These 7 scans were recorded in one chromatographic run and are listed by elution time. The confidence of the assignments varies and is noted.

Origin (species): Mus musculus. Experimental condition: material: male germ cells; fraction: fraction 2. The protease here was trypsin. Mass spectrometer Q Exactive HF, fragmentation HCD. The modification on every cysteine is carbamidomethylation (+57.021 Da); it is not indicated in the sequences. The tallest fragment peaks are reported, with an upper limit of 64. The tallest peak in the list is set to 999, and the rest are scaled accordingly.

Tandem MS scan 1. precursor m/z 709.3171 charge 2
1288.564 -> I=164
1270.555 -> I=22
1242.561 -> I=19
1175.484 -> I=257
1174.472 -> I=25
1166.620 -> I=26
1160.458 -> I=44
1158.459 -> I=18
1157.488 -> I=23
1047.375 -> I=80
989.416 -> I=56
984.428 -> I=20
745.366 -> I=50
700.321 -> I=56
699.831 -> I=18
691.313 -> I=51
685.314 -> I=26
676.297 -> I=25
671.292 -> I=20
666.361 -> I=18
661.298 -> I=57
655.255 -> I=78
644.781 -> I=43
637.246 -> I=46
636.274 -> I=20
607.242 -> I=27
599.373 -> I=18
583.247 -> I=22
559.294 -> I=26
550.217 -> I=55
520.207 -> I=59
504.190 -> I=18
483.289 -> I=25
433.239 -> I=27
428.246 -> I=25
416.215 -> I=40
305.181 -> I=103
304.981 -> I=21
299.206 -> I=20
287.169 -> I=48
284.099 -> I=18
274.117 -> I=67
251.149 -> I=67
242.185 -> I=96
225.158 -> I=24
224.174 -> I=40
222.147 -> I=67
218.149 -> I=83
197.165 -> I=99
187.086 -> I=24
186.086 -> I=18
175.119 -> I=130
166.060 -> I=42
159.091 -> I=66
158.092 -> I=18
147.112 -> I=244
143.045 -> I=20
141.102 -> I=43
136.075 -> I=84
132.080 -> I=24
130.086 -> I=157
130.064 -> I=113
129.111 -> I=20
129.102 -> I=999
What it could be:
- KLGEMWSEQSAK, carrying an aluminium ion in place of three protons (+23.958 Da) at an undetermined site, 90%
Source protein: High mobility group protein B2 (Hmgb2, P30681)
Peak identities: y1-H2O (129.102), y1 (147.112), y1-NH3 (130.086), y3 (305.181), b2 (242.185), y2 (218.149), y6-H2O (655.255), imm(W) (159.091), b6 (745.366), y3-H2O (287.169), b2-H2O (224.174), y4-NH3 (416.215), y4 (433.239), b4 (428.246), b2-NH3 (225.158), b3 (299.206), int. GEMW (504.190)

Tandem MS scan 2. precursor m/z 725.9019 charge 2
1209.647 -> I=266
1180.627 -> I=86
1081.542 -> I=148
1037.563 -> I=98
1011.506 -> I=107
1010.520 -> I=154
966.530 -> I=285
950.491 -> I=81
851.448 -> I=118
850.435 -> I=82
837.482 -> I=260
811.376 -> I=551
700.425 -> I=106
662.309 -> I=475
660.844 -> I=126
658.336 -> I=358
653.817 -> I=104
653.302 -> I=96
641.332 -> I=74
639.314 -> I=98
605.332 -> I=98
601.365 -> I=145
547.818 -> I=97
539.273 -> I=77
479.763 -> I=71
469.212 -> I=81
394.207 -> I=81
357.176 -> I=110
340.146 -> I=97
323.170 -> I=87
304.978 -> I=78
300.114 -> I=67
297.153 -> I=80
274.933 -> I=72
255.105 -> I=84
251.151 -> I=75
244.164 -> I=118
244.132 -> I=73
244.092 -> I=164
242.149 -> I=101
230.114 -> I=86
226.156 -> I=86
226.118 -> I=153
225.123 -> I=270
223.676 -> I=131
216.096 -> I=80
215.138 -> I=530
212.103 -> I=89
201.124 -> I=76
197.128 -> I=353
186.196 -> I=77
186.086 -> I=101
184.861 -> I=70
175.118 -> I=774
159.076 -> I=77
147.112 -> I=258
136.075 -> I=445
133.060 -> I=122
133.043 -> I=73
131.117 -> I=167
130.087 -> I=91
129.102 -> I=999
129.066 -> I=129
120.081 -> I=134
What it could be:
- LQN[Deamidated]KEHVIEALR, 99%
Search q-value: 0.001
Peak identities: y1 (175.118), y8 (966.530), b2-NH3 (225.123), y10 (1209.647), y7 (837.482), y5 (601.365), y11-NH3++ (660.844), b3 (357.176), y6 (700.425), b2 (242.149), y10++ (605.332), y9++ (547.818), b3-NH3 (340.146), b7 (850.435)

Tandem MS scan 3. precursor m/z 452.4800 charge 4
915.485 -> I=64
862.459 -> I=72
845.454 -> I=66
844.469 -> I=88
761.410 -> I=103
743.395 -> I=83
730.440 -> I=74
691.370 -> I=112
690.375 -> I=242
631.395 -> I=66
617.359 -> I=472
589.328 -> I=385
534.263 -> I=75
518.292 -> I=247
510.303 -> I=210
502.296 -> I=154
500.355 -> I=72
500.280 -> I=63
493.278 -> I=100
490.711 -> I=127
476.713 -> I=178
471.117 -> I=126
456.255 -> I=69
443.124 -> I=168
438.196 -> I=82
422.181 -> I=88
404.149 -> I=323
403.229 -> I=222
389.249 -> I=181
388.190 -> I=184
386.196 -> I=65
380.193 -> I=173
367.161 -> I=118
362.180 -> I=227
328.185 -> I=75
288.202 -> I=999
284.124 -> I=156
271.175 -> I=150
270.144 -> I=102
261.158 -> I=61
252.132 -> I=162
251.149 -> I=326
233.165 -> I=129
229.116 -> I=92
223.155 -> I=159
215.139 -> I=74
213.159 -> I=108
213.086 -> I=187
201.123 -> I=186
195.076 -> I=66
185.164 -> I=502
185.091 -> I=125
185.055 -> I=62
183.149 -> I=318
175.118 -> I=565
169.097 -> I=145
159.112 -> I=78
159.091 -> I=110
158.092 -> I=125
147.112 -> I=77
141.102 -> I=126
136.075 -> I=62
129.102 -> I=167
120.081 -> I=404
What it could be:
- HLEINPDHPIVETLR, carrying an aluminium ion in place of three protons (+23.958 Da) at an undetermined site, 90%
Source protein: Heat shock protein HSP 90-beta (Hsp90ab1, P11499)
Peak identities: y2 (288.202), y1 (175.118), y5 (617.359), b2 (251.149), b3 (404.149), y4 (518.292), y3 (389.249), a2 (223.155), y2-NH3 (271.175), b8++ (490.711), y1-NH3 (158.092), b7++ (422.181), y6 (730.440), y4-H2O (500.280)

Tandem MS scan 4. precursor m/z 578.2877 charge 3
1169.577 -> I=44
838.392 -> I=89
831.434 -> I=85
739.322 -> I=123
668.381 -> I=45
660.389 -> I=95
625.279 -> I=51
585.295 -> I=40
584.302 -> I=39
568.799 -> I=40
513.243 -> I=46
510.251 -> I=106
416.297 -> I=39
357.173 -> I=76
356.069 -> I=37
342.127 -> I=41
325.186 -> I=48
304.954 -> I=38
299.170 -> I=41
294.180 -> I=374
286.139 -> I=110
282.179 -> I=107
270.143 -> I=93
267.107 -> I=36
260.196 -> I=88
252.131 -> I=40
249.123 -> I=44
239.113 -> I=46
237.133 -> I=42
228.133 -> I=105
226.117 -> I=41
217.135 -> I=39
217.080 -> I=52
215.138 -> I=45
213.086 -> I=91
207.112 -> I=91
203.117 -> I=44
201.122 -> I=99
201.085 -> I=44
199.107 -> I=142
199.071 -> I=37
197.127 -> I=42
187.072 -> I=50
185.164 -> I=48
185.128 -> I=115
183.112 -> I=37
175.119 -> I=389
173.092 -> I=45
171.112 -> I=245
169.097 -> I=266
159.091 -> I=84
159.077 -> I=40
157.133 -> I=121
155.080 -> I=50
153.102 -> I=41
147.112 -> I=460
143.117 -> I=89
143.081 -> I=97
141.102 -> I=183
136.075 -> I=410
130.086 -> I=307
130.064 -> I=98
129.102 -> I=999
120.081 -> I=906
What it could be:
- TPALVFEHVNN[Deamidated]TDFK, 95%
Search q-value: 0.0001
Source protein: Casein kinase II subunit alpha (Csnk2a1, Q60737)
Peak identities: y1-H2O (129.102), imm(F) (120.081), y1 (147.112), y2 (294.180), y1-NH3 (130.086), a2 (171.112), b2 (199.107), y6 (739.322), int. PAL (282.179), y4 (510.251), b3 (270.143), y7 (838.392), y5 (625.279), int. VFEH (513.243), b3-H2O (252.131)

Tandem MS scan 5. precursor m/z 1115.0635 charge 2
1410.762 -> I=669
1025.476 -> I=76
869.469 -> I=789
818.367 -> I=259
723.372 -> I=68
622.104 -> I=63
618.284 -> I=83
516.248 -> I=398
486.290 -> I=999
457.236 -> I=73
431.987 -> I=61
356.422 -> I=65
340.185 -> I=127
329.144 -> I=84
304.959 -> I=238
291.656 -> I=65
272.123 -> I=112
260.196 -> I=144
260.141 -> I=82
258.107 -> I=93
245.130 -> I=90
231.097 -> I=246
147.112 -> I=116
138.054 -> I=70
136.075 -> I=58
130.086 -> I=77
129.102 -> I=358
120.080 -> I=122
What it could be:
- TEMKQEAPPSFLPPEASQLK at M+1, 90%
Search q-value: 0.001
Source protein: Heterogeneous nuclear ribonucleoprotein U-like protein 1 (Hnrnpul1, Q8VDM6)
Peak identities: y8 (869.469), y13 (1410.762), y1-H2O (129.102), b7 (818.367), b2 (231.097), y2 (260.196), imm(F) (120.080), y1 (147.112), int. QE (258.107), int. QEA (329.144), b5 (618.284), int. MK (260.141), y1-NH3 (130.086), int. KQEA (457.236)

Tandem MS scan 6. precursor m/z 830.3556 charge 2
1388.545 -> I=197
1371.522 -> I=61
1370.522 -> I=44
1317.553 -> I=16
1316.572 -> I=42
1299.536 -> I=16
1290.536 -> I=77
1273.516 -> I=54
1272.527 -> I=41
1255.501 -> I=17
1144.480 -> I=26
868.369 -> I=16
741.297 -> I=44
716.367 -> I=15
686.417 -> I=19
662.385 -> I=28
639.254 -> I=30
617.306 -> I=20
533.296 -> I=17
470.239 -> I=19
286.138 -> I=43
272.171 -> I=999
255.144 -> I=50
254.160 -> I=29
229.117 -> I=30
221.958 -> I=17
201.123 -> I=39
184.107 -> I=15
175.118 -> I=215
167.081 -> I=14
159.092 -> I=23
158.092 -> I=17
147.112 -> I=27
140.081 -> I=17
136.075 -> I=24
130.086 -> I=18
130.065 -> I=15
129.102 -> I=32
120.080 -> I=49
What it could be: none found

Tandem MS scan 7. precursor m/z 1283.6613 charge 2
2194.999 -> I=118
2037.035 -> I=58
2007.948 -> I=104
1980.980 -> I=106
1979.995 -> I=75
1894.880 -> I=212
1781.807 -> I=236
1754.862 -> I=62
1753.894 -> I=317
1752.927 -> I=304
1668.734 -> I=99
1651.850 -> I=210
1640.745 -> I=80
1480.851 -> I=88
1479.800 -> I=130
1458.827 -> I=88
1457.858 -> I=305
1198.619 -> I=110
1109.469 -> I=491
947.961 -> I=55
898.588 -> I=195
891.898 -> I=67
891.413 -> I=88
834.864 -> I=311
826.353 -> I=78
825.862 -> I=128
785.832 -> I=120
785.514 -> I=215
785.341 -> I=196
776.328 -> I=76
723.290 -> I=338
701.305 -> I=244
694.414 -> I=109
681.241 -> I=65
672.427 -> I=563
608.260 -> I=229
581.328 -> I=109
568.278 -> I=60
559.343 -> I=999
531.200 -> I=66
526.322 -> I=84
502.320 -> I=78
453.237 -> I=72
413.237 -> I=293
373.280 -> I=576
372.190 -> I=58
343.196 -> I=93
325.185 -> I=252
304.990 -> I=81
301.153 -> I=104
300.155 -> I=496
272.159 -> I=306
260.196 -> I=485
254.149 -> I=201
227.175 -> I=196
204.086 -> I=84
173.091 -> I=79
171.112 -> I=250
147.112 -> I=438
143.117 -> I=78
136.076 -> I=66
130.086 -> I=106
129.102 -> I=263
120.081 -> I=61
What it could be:
- VATAQDDITGDGTTSNVLIIGELLK + a sodium ion in place of a proton (+21.982 Da) (site open), 90%
Source protein: T-complex protein 1 subunit zeta (Cct6a, P80317)
Peak identities: y5 (559.343), y3 (373.280), y6 (672.427), int. IGE (300.155), b11 (1109.469), y2 (260.196), y1 (147.112), b3 (272.159), y14 (1457.858), y17 (1752.927), int. IIGE (413.237), y1-H2O (129.102), b4-H2O (325.185), b2 (171.112), b7 (701.305), b18 (1781.807), y7 (785.514), b19 (1894.880), b3-H2O (254.149), int. LI (227.175), y8 (898.588), y23++ (1198.619), y1-NH3 (130.086), b17 (1668.734), b4 (343.196), int. AT (173.091), a2 (143.117), y4 (502.320), b6-H2O (568.278)